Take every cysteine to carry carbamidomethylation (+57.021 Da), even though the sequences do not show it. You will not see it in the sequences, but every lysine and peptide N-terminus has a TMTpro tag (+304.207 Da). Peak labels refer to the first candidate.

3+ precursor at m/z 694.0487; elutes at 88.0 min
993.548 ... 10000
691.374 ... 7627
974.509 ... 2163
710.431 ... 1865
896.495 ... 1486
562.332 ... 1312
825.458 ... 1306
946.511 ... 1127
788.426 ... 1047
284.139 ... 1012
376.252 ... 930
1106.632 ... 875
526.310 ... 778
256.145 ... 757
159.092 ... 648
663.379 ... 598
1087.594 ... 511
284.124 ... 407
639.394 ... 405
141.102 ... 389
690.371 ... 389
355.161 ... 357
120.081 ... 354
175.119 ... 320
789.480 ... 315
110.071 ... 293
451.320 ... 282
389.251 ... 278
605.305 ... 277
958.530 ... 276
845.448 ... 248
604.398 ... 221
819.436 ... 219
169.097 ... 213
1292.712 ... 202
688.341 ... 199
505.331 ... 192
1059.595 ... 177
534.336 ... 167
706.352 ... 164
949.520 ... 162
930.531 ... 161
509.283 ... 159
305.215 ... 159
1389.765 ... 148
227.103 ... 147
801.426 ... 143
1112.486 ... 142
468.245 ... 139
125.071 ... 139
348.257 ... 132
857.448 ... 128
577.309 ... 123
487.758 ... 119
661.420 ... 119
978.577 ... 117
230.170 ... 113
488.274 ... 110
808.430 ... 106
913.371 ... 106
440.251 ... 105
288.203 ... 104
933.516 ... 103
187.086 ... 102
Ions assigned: 110.071 is Imm-H, 141.102 is internal PA-28, 159.092 is Imm-W, 169.097 is internal PA, 175.119 is y1, 227.103 is internal EP, 256.145 is internal PW-28, 284.124 is internal PAD, 284.139 is internal PW, 288.203 is y2, 305.215 is cleaved tag, 348.257 is a1, 355.161 is internal PADA, 376.252 is b1, 389.251 is y3, 468.245 is internal PADAL, 488.274 is y9-18^2, 509.283 is y4-17, 526.310 is y4, 534.336 is a2, 562.332 is b2, 605.305 is internal PADALH, 639.394 is y5, 663.379 is a3, 691.374 is b3, 710.431 is y6, 788.426 is b4, 808.430 is y7-17, 825.458 is y7, 896.495 is y8, 946.511 is a5, 974.509 is b5, 993.548 is y9, 1059.595 is a6, 1087.594 is b6, 1106.632 is y10, 1292.712 is y11, 1389.765 is y12
Peptide call: AWEPWLPADALHTLR (very high, 99%)
Elemental formula: C92[13C]7H147N23[15N]2O24; Calculated monoisotopic mass: 2079.1226 Da; Precursor error: +0.8 ppm; Explained intensity: 89%; Bond coverage: 14 of 14; Source protein: Sphingomyelin phosphodiesterase (Smpd1, Q5XIA6); Residues: 346-360; Protein's organism: Rattus norvegicus; Observed mass: 2079.124 Da; Order not shown by the fragments: none

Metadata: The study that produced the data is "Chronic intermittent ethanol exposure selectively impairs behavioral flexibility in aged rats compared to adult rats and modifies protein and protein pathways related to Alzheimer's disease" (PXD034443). Sample: Rattus norvegicus. Sample conditions: material: hippocampus; time: young adult (8 weeks old at start); tmt mix: ethanol gavage and water gavage rats; fraction: 10. Protease used: trypsin. Instrument for these spectra: Q Exactive HF.